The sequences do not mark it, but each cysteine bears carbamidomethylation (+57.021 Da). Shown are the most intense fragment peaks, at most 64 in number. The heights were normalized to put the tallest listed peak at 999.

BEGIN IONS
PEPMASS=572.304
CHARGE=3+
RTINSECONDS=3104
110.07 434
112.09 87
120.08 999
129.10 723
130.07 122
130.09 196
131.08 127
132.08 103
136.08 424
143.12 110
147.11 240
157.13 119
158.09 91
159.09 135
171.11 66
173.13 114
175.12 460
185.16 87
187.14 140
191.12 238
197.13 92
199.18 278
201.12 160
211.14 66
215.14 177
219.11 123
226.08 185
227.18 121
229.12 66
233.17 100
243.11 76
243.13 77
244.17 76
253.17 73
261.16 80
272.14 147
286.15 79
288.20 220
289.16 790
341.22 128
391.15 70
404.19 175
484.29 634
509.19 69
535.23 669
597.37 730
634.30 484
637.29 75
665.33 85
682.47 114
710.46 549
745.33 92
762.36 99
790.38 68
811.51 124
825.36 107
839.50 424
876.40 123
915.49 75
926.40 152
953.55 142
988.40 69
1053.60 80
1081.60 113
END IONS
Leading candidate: IRVDILENQVMDNR
Assignment confidence: 0.99
Calculated monoisotopic mass: 1713.8832 Da; Explained intensity: 52%; Precursor neutral mass: 1713.890 Da; Residues the ladder does not order: I1-D4
Fragment annotation: imm. R-NH3 = 112.09 | y1-NH3 = 158.09 | y1 = 175.12 | IL-CO internal = 199.18 | DI-CO internal = 201.12 | LE-CO internal = 215.14 | IL internal = 227.18 | DI internal = 229.12 | NQ internal = 243.11 | LE internal = 243.13 | b2-NH3 = 253.17 | y2-NH3 = 272.14 | y2 = 289.16 | y3 = 404.19 | b4 = 484.29 | y4 = 535.23 | b5 = 597.37 | y5 = 634.30 | b6 = 710.46 | y6-NH3 = 745.33 | y6 = 762.36 | a7 = 811.51 | b7 = 839.50 | y7 = 876.40 | b8 = 953.55 | b9 = 1081.60

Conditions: Source organism: Oryctolagus cuniculus. Sample conditions: material: brain-derived extracellular vesicles. Protease used: trypsin. The data come from Orbitrap Exploris 240.